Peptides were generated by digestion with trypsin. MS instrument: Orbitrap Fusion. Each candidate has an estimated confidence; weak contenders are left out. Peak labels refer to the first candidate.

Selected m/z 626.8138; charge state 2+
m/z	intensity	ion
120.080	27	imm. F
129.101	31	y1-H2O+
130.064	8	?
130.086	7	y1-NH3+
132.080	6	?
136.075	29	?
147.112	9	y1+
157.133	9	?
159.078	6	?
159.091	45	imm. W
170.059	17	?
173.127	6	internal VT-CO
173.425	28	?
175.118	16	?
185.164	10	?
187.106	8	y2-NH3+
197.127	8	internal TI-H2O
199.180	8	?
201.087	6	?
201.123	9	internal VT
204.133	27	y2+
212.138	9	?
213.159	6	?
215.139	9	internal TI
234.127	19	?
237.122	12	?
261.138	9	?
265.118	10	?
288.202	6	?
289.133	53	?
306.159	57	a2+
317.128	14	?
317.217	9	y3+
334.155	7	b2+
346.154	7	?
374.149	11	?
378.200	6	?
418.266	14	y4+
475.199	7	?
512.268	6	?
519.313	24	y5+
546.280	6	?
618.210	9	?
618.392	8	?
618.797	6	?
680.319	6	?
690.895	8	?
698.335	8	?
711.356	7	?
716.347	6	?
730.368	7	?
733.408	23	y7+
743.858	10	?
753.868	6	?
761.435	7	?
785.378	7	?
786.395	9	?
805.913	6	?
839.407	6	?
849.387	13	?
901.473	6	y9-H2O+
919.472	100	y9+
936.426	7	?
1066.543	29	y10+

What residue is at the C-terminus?
K = lysine.

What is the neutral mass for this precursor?
1251.613 Da = 2 × (m/z − 1.00728).

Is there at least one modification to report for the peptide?
No.

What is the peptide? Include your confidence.
WFGEDVTTIGK (prob. 99%)

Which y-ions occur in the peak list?
y1, y2, y3, y4, y5, y7, y9 and y10.